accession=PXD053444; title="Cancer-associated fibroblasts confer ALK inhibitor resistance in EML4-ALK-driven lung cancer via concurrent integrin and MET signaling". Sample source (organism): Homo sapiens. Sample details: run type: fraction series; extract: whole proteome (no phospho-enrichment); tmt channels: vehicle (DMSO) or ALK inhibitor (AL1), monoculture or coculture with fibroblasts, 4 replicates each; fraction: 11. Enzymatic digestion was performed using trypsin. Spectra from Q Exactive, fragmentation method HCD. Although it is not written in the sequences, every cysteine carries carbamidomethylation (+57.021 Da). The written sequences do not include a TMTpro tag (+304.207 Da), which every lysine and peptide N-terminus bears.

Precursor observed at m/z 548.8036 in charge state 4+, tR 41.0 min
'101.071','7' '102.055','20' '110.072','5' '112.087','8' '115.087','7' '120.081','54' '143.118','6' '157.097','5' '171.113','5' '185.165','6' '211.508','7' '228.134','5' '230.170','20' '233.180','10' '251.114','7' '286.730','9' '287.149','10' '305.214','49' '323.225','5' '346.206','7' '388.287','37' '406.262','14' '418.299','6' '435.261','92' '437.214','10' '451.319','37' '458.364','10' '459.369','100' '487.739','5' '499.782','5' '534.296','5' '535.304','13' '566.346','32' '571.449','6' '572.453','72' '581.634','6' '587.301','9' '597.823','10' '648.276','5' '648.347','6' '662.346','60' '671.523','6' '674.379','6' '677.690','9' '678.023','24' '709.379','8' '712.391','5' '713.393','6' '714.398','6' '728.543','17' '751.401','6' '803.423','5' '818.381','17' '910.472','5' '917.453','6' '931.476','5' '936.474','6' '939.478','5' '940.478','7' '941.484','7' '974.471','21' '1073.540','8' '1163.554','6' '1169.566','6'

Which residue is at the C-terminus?
K, that is, lysine.

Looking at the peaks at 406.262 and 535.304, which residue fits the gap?
The step is 129.042; glutamate (E) has residue mass 129.043 and matches it.

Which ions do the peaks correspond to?
451.319,y1
566.346,y2
435.261,y4^2
499.782,y5^2
751.401,y9^2
406.262,b1
535.304,b2
346.206,b3^2
597.823,b7^2
662.346,b8^2
674.379,b3-NH3
803.423,b4-NH3
931.476,b5-NH3
101.071,imm. Q
102.055,imm. E
112.087,imm. R-NH3
120.081,imm. F
305.214,whole tag

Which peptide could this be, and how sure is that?
TEREQFVEFRDK (prob. 99%)

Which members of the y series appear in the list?
y1, y2, y4, y5 and y9.

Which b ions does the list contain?
b1, b2, b3, b7 and b8.

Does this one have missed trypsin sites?
2, C-terminal to R3 and R10.